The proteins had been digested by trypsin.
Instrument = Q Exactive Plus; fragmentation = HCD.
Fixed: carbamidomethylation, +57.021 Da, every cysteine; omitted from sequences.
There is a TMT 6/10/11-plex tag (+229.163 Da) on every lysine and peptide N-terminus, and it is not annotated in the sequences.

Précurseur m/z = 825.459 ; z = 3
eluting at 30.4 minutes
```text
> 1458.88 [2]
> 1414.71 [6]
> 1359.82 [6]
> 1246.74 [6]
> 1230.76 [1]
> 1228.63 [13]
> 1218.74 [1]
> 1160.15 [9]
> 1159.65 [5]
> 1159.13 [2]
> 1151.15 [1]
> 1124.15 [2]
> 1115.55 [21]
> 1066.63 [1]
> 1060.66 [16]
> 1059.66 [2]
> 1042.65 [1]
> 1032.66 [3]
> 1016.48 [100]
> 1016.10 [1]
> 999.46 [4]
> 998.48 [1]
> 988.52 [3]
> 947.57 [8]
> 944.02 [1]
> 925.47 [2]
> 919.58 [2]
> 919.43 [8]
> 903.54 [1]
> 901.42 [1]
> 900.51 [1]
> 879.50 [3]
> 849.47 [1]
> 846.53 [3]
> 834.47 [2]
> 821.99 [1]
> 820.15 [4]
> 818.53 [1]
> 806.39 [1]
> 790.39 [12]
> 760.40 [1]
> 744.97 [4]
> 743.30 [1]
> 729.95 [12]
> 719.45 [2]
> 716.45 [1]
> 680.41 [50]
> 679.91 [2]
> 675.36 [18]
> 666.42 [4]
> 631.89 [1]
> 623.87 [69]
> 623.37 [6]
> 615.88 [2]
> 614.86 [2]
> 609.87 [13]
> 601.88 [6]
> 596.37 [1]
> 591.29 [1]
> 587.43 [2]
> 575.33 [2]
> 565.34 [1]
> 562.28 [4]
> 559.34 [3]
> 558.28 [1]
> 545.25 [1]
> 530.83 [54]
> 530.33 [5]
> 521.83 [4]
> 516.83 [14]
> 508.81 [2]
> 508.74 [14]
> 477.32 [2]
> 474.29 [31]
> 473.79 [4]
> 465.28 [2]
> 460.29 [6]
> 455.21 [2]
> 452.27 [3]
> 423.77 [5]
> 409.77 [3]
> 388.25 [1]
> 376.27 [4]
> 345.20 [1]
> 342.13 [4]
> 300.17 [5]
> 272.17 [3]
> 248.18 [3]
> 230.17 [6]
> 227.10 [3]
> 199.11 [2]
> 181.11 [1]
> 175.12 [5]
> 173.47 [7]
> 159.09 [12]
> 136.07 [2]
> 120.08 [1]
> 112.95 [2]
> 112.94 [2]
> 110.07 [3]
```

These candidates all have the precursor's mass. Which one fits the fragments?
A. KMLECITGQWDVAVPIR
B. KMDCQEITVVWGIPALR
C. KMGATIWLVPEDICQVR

Final answer: C, KMGATIWLVPEDICQVR.

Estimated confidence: confident, 99%
Ion assignments: 1016.48 = y8; 623.87 = b7++; 530.83 = b6++; 680.41 = b8++; 474.29 = b5++; 1115.55 = y9; 675.36 = y5; 1060.66 = b6; 508.74 = y8++; 1228.63 = y10; 790.39 = y6; 729.95 = b9++; 159.09 = immonium W; 919.43 = y7; 947.57 = b5; 1246.74 = b7; 230.17 = intact tag; 1414.71 = y11; 1359.82 = b8; 175.12 = y1; 423.77 = b4++; 300.17 = IW internal; 999.46 = y8-NH3; 562.28 = y4; 342.13 = PED internal; 521.83 = b6-H2O++; 272.17 = IW-CO internal; 1032.66 = a6; 846.53 = b4; 227.10 = PE internal; 199.11 = PE-CO internal; 1458.88 = b9; 587.43 = b1; 455.21 = PEDI internal; 465.28 = b5-H2O++; 614.86 = b7-H2O++; 919.58 = a5; 743.30 = PEDICQ internal; 1218.74 = a7; 998.48 = y8-H2O; 818.53 = a4; 1042.65 = b6-H2O; 388.25 = b3++; 558.28 = y9++; 545.25 = y4-NH3; 900.51 = b12++; 901.42 = y7-H2O